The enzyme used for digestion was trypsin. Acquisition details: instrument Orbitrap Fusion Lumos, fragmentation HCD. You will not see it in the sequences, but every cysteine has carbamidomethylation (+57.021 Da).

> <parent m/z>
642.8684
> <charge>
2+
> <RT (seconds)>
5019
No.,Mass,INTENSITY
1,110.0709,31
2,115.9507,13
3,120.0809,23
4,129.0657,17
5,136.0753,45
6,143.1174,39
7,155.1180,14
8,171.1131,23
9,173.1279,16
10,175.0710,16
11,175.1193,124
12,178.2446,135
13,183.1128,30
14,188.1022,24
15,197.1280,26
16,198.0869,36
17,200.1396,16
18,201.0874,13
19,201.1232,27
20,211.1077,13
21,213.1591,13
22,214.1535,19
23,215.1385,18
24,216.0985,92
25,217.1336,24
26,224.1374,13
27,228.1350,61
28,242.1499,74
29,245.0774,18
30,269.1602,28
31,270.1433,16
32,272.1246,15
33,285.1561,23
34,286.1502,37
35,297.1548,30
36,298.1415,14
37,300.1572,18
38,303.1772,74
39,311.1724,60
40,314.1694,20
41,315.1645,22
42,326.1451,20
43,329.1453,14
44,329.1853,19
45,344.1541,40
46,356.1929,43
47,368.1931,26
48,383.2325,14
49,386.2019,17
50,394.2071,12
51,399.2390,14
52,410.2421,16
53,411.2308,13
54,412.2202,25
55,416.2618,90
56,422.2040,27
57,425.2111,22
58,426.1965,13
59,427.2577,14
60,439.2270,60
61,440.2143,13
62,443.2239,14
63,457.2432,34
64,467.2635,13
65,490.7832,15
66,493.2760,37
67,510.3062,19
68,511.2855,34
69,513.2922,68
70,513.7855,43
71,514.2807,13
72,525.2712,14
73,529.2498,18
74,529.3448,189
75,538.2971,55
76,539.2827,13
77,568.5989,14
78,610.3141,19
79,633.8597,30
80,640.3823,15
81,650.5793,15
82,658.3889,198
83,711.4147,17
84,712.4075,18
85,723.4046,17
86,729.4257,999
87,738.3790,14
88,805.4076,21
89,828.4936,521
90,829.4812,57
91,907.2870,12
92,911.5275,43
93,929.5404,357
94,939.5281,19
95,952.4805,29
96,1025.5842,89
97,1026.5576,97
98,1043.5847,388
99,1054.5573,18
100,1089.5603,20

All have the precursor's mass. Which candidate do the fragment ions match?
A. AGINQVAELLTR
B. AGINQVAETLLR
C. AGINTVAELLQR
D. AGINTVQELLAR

Option: C; peptide: AGINTVAELLQR.

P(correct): 0.99
Marked peaks: b2 = 129.07, internal-GI-28 = 143.12, internal-GI = 171.11, internal-TV-28 = 173.13, y1 = 175.12, internal-TV-18 = 183.11, internal-NT-28 = 188.10, internal-NT-18 = 198.09, internal-IN-28 = 200.14, internal-AE = 201.09, internal-TV = 201.12, a3 = 214.15, internal-NT = 216.10, b3-18 = 224.14, internal-IN = 228.14, b3 = 242.15, internal-GIN = 285.16, y2-17 = 286.15, internal-NTV-18 = 297.15, internal-VAE = 300.16, y2 = 303.18, internal-AEL = 314.17, internal-NTV = 315.16, b4 = 356.19, internal-GINT = 386.20, y3-17 = 399.24, y3 = 416.26, internal-AELL = 427.26, b5-18 = 439.23, b5-17 = 440.21, b5 = 457.24, y9-18^2 = 513.29, y9-17^2 = 513.79, y4 = 529.34, b6-18 = 538.30, b6-17 = 539.28, b7-17 = 610.31, precursor-18^2 = 633.86, y5-18 = 640.38, y5 = 658.39, y6-18 = 711.41, y6 = 729.43, b8-18 = 738.38, y7 = 828.49, y8-18 = 911.53, y8 = 929.54, y9-17 = 1026.56, y9 = 1043.58